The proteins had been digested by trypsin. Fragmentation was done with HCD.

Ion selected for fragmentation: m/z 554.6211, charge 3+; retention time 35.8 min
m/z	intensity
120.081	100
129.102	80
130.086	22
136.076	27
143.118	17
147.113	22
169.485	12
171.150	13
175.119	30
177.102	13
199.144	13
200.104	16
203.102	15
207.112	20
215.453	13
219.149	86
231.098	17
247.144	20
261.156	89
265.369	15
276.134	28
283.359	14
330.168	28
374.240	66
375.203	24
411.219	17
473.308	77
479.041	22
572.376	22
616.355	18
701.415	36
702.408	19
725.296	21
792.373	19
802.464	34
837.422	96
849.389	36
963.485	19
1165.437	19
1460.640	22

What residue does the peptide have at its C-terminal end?
K = lysine.

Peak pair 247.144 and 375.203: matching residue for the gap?
A difference of 128.059 is observed; it matches glutamine (Q), residue mass 128.059.

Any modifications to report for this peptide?
No.

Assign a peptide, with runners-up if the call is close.
1) VFQANNDATEVVLNK [0.99]

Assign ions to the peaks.
| m/z | ion |
|---|---|
| 120.081 | immonium F |
| 261.156 | y2 |
| 219.149 | a2 |
| 129.102 | y1-18 |
| 473.308 | y4 |
| 374.240 | y3 |
| 701.415 | y6 |
| 802.464 | y7 |
| 276.134 | int(FQ) |
| 330.168 | int(TEV) |
| 375.203 | b3 |
| 147.113 | y1 |
| 130.086 | y1-17 |
| 572.376 | y5 |
| 247.144 | b2 |
| 231.098 | int(TE) |
| 200.104 | int(QA) |
| 203.102 | int(TE-28) |
| 199.144 | int(VV) |
| 171.150 | int(VV-28) |

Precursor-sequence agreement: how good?
We calculate m/z 554.6213, so the error is -0.3 ppm.

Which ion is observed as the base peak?
At m/z 120.081: immonium F, corresponding to the immonium ion of phenylalanine.

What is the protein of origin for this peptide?
Neuropilin-2 (NRP2, O60462), residues 383 to 397.